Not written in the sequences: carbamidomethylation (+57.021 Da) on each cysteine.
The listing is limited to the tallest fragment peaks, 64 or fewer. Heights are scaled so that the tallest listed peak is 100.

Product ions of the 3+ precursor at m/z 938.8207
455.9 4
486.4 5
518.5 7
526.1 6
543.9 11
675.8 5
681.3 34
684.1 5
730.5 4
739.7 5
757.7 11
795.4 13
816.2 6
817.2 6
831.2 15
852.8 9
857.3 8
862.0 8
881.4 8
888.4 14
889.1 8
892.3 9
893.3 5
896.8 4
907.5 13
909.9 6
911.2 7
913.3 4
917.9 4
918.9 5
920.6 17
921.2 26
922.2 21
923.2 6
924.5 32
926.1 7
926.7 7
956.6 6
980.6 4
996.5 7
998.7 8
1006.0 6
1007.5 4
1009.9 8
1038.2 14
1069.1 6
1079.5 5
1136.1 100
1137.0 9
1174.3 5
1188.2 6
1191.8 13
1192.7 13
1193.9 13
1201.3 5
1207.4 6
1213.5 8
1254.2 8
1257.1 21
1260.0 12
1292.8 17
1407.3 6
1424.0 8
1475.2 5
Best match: MVAELPVDALAEDAPVYYKPT[Formyl]AVPAR - very low, 30%
Marked peaks:
y10	1193.9
y11 +V	1292.8
y16 2+	888.4
y18 2+ +AL	980.6
y19 2+ +D	1038.2
y21 2+ +PV	1136.1
y23 2+ +EL	1257.1
b9	926.7

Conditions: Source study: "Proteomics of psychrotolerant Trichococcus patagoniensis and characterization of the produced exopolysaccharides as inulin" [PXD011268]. The material is from Trichococcus patagoniensis. Recorded for this sample: strain: DSM 18806T; material: cells; treatment: growth at 30 °C; extract: French press lysate, in-gel tryptic digest; fraction: gel slice a. Digestion of the proteins employed trypsin. Mass spectrometer: LTQ Orbitrap. Fragmentation method: CID. Expect fragment mass errors of up to 0.5 m/z.